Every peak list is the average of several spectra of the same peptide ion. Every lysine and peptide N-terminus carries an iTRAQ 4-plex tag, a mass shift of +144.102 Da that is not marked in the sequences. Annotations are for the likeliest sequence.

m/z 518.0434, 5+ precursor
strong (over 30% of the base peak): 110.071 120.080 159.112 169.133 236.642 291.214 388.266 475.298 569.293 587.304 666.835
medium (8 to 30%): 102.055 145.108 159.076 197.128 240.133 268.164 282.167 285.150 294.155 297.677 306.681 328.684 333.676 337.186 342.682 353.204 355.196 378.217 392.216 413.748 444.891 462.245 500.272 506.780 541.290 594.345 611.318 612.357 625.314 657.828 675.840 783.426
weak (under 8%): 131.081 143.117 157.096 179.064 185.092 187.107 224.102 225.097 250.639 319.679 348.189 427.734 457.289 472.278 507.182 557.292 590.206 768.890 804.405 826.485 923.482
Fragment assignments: y(1) +K = 291.214, y(2) +P = 388.266, y(3) +S = 475.298, y(4) +H = 612.357, y(4)++ = 306.681, y(6) +TL = 826.485, y(6)++ = 413.748, y(8)++ +GE = 506.780, b(1) +H = 282.167, b(2) +A = 353.204, b(3) +F = 500.272, b(3)++ = 250.639, b(4) +S = 587.304, b(4)++ = 294.155, b(5)++ +P = 342.682, b(6) +V = 783.426, b(6)++ = 392.216, b(7)++ +A = 427.734, y(3)-H2O = 457.289, y(4)-H2O = 594.345, y(4)-H2O++ = 297.677, y(9)-H3PO4++ = 541.290, b(4)-H2O = 569.293, b(4)-H2O++ = 285.150, b(5)-H2O++ = 333.676, b(8)-H3PO4 = 923.482, b(8)-H3PO4++ = 462.245, a(3) = 472.278, int SA-CO = 131.081, int SP-CO = 157.096, int SA = 159.076, int PV-CO = 169.133, int SP = 185.092, int PV = 197.128, int HS = 225.097, int PVA = 268.164, int SPVA = 355.196, imm E = 102.055, imm H = 110.071, imm F = 120.080, whole tag = 145.108
Putative IDs: {"HAFSPVAS[+79.9663]VESAS[+79.9663]GETLHSPK": "70%", "HAFSPVAS[+79.9663]VES[+79.9663]ASGETLHSPK": "20%"}
The doubt is over which residue is modified.

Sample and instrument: Organism(s): Mus musculus. Frag. method: HCD.